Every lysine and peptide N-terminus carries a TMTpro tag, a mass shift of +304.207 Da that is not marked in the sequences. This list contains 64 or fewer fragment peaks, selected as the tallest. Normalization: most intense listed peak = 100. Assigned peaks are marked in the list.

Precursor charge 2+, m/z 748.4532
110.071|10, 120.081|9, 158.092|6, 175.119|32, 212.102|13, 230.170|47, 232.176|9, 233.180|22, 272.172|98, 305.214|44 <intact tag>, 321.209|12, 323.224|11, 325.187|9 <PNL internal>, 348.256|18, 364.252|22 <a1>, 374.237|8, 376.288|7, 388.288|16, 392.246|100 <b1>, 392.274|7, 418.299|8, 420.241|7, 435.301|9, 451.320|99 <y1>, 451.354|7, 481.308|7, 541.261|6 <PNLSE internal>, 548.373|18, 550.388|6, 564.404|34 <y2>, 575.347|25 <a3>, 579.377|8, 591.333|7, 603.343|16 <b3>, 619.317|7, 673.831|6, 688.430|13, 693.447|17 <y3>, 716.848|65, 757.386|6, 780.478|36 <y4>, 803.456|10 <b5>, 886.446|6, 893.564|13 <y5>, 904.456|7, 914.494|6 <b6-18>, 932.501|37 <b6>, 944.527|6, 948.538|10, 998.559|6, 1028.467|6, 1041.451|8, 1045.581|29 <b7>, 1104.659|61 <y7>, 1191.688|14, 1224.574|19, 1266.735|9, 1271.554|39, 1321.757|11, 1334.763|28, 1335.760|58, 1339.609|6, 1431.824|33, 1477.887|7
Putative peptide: SPNLSEIK - high
Mods: only the fixed ones; Chemical formula: C54[13C]14H116N12[15N]4O20; Matched intensity: 42%; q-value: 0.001; Protein: Inactive tyrosine-protein kinase PEAK1 (Peak1, Q69Z38); Protein positions: 584-591; Organism: Mus musculus; Measured neutral mass: 1494.892 Da

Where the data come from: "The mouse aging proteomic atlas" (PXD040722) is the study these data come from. Source organism: Mus musculus. Recorded for this sample: strain: C57BL/6J; genotype: wild type; mixed in run: ages 6, 15, 24 and 30 months. The protein sample was treated with trypsin for digestion. Instrument used: Orbitrap Fusion Lumos.